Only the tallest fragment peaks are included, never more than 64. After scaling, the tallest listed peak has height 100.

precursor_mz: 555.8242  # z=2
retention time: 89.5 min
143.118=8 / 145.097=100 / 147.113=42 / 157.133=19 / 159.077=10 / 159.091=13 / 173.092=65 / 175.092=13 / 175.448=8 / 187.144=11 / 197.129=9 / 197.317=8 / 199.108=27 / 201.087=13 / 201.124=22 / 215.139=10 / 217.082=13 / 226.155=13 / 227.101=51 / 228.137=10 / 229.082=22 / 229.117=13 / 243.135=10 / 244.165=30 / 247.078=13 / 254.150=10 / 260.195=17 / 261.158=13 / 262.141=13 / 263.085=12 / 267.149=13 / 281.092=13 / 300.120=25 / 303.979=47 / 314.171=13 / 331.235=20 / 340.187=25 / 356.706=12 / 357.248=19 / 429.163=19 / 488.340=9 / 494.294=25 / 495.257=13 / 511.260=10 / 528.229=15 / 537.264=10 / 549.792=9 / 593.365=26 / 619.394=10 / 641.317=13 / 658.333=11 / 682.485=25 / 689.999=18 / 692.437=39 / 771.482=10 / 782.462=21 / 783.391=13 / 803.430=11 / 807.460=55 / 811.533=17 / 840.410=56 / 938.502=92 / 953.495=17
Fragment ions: 147.113 is y(1), 244.165 is y(2), 357.248 is y(3), 682.485 is y(6), 811.533 is y(7), 229.082 is b(2), 300.120 is b(3), 429.163 is b(4), 528.229 is b(5), 641.317 is b(6), 226.155 is y(2)-18, 201.087 is a(2)
ID: (+42.01)-ADAEVLILPK (99%)
Modified residues: acetylation on the N-terminus; Chemical formula: C51H87N11O16; Calculated mass: 1109.6332 Da; Explained intensity: 19%; Backbone bonds with an ion: 8 of 9; Protein's organism: Bos taurus; Precursor neutral mass: 1109.634 Da

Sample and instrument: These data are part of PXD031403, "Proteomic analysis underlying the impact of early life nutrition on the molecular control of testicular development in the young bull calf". Species of origin: Bos taurus. enzyme=trypsin. Instrument and fragmentation method: Q Exactive, HCD.